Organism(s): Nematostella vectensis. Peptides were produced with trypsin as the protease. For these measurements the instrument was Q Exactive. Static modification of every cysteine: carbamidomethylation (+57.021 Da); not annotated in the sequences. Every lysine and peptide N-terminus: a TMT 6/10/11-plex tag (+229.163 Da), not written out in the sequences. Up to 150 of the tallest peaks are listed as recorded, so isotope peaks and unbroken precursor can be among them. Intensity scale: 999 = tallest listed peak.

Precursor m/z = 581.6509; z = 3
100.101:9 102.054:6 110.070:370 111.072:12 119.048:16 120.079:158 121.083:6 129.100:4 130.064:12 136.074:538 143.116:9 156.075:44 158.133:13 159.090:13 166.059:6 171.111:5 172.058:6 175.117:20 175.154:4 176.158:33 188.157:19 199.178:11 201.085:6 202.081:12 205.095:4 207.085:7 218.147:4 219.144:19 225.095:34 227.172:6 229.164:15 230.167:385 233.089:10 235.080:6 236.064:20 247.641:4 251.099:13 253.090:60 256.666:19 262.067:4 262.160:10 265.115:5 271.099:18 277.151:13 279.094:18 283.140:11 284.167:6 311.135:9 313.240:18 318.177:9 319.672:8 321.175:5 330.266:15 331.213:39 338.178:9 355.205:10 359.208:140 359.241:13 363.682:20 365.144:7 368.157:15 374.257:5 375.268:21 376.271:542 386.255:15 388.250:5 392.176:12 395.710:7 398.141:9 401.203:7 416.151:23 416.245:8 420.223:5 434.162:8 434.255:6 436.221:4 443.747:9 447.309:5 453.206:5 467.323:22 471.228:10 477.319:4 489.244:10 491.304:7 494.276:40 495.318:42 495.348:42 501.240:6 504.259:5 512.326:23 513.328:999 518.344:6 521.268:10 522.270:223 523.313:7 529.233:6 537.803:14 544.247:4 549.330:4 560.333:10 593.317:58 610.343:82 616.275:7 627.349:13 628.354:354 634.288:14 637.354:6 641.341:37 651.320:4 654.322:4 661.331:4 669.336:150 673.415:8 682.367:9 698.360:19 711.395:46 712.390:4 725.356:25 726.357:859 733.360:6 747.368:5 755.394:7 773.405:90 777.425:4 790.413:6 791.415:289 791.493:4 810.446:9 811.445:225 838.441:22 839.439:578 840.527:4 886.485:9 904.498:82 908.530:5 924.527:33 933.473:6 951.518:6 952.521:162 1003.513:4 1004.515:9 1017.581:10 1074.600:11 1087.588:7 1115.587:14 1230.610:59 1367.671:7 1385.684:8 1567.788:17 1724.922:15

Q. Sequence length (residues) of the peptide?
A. The peptide is 10 residues long.

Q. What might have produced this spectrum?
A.
  EYFGLLYDHK | firm

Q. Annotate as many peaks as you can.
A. E immonium at 102.054 | H immonium at 110.070 | F immonium at 120.079 | F immonium iso1 at 121.083 | Y immonium at 136.074 | internal-GL-CO at 143.116 | internal-GL at 171.111 | internal-LL-CO at 199.178 | internal-FG at 205.095 | internal-DH-CO at 225.095 | internal-LL at 227.172 | tag ion at 230.167 | internal-YD-CO at 251.099 | internal-DH at 253.090 | internal-LY at 277.151 | internal-YD at 279.094 | internal-YF-CO at 283.140 | internal-YF at 311.135 | internal-FGL at 318.177 | a(1) at 331.213 | b(1) at 359.208 | y(1)-NH3 at 359.241 | internal-YFG at 368.157 | y(1) at 376.271 | internal-LYD at 392.176 | internal-YDH at 416.151 | y(5)-H2O 2+ at 443.747 | a(2) at 494.276 | y(2)-H2O at 495.318 | b(2)-H2O at 504.259 | y(2) at 513.328 | b(2) at 522.270 | internal-LYDH at 529.233 | y(7) 2+ at 537.803 | y(3)-H2O at 610.343 | y(3) at 628.354 | a(3) at 641.341 | b(3)-H2O at 651.320 | b(3) at 669.336 | a(4) at 698.360 | b(4) at 726.357 | y(4)-H2O at 773.405 | y(4) at 791.415 | a(5) at 811.445 | b(5) at 839.439 | y(5)-H2O at 886.485 | y(5) at 904.498 | a(6) at 924.527 | b(6) at 952.521 | y(6) at 1017.581 | y(7) at 1074.600 | a(7) at 1087.588 | b(7) at 1115.587 | b(8) at 1230.610 | b(9) at 1367.671

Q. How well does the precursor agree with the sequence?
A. Since the calculated m/z is 581.6554, the error works out to -7.8 ppm.

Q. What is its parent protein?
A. FERM domain-containing protein (NEMVEDRAFT_v1g21807, A7SJJ3), residues 24 to 33.

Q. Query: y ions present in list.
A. y1, y2, y3, y4, y5, y6 and y7.

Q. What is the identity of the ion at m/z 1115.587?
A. At m/z 1115.587 the ion is b(7), which denotes the first 7 residues (EYFGLLY), charge 1+.